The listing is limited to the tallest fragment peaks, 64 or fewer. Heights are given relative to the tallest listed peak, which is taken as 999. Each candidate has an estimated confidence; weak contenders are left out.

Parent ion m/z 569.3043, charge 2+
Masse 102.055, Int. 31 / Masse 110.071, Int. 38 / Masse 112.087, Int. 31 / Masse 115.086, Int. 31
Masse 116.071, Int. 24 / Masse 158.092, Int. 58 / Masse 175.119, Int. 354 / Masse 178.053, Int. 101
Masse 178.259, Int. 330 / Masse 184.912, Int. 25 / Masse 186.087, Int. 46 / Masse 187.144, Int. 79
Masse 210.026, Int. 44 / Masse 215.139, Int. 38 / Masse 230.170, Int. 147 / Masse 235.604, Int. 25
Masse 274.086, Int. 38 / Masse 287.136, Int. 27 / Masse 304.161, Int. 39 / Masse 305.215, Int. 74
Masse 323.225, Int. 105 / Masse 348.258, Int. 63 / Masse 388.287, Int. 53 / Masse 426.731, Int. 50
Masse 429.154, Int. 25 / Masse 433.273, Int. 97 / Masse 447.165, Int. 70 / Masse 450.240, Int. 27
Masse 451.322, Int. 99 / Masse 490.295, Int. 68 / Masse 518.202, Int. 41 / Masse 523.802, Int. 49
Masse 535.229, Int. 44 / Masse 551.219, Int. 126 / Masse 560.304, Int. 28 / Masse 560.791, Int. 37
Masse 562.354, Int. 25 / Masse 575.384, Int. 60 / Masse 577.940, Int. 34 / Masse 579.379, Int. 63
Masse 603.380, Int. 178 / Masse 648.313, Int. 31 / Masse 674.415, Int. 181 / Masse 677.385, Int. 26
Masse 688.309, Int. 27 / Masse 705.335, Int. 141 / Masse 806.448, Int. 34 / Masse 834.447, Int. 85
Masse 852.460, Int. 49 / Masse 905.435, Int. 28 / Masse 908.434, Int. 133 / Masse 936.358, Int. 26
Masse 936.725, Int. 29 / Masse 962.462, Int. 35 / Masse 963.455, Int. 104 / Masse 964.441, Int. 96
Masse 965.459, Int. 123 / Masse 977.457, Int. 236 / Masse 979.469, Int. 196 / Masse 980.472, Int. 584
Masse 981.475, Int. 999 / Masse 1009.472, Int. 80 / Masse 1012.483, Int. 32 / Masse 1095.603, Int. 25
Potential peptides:
- (tmtpro)-QGLAC(cam)ER (prob. 98%)
Chemical formula: C40[13C]7H81N13[15N]2O15S; Explained intensity: 28%; Protein match: Complement component C8 alpha chain (C8a, Q8K182); Species: Mus musculus; Observed mass: 1136.594 Da; Residues whose order the peaks leave open: none
Peaks accounted for:
102.055 → imm(E)
112.087 → imm(R-NH3)
158.092 → y1-NH3
175.119 → y1
287.136 → y2-NH3
304.161 → y2
305.215 → tag ion
433.273 → b1
447.165 → y3-NH3
490.295 → b2
518.202 → y4-NH3
535.229 → y4
560.304 → parent-H2O^2
560.791 → parent-NH3^2
575.384 → a3
603.380 → b3
648.313 → y5
674.415 → b4
688.309 → y6-NH3
705.335 → y6
806.448 → a5
834.447 → b5

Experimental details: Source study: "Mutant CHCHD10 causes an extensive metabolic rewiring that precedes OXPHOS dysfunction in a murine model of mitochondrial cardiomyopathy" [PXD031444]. Biological source: Mus musculus. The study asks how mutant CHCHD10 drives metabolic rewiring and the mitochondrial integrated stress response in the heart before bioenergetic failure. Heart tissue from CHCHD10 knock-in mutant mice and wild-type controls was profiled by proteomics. The sample: material: heart. Enzymatic digestion was performed using trypsin. Which instrument and fragmentation? Orbitrap Fusion Lumos and HCD.